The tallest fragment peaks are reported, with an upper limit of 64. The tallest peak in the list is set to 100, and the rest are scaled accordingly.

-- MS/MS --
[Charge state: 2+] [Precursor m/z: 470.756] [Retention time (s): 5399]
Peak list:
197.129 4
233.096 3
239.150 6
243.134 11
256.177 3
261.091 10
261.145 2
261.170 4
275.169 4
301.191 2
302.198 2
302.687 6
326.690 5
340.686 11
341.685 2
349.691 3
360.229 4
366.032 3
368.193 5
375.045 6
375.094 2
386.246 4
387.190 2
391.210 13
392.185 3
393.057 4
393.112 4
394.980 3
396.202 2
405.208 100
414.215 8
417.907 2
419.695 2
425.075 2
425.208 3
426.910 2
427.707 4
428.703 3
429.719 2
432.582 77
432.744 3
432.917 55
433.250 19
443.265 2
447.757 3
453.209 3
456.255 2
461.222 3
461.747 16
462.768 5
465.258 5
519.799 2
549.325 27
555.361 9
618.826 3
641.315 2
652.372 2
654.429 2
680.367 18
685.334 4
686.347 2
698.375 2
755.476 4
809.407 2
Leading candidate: VRVGHMEL - 98%
Elemental formula: C40H69N13O11S
Explained intensity: 40%
Protein: Dedicator of cytokinesis protein 5 (DOCK5, Q9H7D0)
Position in protein: 301-308
Species: Homo sapiens
Assignments:
b7^2+ 405.208
b5 549.325
b6 680.367
precursor-H2O^2+ 461.747
b6^2+ 340.686
y2-H2O 243.134
b2-NH3 239.150
b5^2+ 275.169
y6 685.334
y3 392.185
b2 256.177
a6 652.372
b7-H2O^2+ 396.202
b7 809.407
y2 261.145

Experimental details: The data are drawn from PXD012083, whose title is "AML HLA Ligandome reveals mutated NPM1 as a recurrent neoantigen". The sample comes from Homo sapiens. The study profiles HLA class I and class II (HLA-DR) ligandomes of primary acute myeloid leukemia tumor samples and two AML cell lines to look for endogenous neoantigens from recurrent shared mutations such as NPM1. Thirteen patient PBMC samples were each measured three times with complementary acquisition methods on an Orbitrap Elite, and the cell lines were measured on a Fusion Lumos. Sample details: material: peripheral blood mononuclear cells; clinical group: acute myeloid leukemia; extract: HLA-bound peptides (immunoprecipitation). The samples were not digested with a protease. Which fragmentation method? CID.